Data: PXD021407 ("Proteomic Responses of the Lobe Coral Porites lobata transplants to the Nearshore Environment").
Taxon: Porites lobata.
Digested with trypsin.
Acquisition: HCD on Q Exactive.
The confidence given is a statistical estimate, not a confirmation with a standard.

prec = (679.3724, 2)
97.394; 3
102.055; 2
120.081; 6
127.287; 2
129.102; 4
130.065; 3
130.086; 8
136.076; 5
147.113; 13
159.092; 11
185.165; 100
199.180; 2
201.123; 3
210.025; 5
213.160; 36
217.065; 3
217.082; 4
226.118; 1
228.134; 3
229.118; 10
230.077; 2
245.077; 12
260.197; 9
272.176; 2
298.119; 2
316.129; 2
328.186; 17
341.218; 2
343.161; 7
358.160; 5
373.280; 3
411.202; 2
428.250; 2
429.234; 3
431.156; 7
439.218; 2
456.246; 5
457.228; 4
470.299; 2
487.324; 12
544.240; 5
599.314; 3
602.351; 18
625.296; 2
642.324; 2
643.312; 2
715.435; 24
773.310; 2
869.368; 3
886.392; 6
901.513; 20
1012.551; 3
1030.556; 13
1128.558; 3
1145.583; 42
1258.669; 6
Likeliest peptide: VLDEWLDNLIK
Confidence in the match: 99%
Other candidates: none close
Formula: C63H100N14O19
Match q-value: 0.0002
Organism: Porites lobata
Observed mass: 1356.730 Da
Residues whose order the peaks leave open: none
Ion assignments: 102.055 imm(E), 129.102 y1-H2O, 130.086 y1-NH3, 147.113 y1, 159.092 imm(W), 185.165 a2, 201.123 int. LD-CO, 213.160 b2, 217.082 int. DE-CO, 228.134 int. NL, 229.118 int. LD, 230.077 int. DN, 245.077 int. DE, 260.197 y2, 298.119 int. EW-H2O, 316.129 int. EW, 328.186 b3, 341.218 int. NLI, 343.161 int. LDN, 358.160 int. LDE, 373.280 y3, 429.234 a4, 431.156 int. DEW, 439.218 b4-H2O, 456.246 int. LDNL, 457.228 b4, 470.299 y4-NH3, 487.324 y4, 544.240 int. LDEW, 602.351 y5, 625.296 b5-H2O, 643.312 b5, 715.435 y6, 901.513 y7, 1012.551 y8-H2O, 1030.556 y8, 1128.558 y9-NH3, 1145.583 y9, 1258.669 y10